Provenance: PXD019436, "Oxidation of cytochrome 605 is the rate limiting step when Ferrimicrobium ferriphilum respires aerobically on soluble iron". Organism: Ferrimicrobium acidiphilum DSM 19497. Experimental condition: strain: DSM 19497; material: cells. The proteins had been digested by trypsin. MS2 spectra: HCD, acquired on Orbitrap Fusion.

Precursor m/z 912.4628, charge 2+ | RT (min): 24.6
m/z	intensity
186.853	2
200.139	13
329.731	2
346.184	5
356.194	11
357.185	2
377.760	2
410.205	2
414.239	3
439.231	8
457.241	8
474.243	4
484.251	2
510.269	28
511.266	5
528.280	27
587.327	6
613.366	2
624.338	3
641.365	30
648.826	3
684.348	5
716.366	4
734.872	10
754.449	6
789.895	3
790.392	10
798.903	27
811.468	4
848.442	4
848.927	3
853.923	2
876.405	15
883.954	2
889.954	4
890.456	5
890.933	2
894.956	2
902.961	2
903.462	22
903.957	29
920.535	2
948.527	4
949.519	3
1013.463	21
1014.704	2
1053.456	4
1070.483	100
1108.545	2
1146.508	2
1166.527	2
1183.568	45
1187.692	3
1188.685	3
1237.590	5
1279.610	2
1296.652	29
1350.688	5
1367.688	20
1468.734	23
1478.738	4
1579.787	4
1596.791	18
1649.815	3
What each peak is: {"346.18": "y3 +GNR", "474.24": "y4 +Q", "587.33": "y5 +L", "716.37": "y6 +E", "876.41": "y7 +C[+57.0215]", "1013.46": "y8 +H", "1070.48": "y9 +G", "1183.57": "y10 +I", "1296.65": "y11 +L", "648.83": "y11^2", "1367.69": "y12 +A", "684.35": "y12^2", "1468.73": "y13 +T", "734.87": "y13^2", "1596.79": "y14 +Q", "798.90": "y14^2", "848.44": "y15^2 +V", "356.19": "b3 +[+57.0215]-AVQ", "457.24": "b4 +T", "528.28": "b5 +A", "641.37": "b6 +L", "754.45": "b7 +I", "811.47": "b8 +G", "948.53": "b9 +H", "1237.59": "b11 +C[+57.0215]E", "1350.69": "b12 +L", "1478.74": "b13 +Q", "1649.82": "b15 +GN", "1053.46": "y9-NH3", "1166.53": "y10-NH3", "1279.61": "y11-NH3", "1579.79": "y14-NH3", "789.90": "y14-H2O^2", "790.39": "y14-NH3^2", "439.23": "b4-H2O", "510.27": "b5-H2O", "624.34": "b6-NH3", "200.14": "a2", "613.37": "a6", "920.54": "a9", "903.46": "parent-H2O^2", "903.96": "parent-NH3^2", "414.24": "internal QTAL"}
Possible identities:
1. [+57.0215]-AVQTALIGHC[+57.0215]ELQGNR	favoured
Neutral mass: 1822.911 Da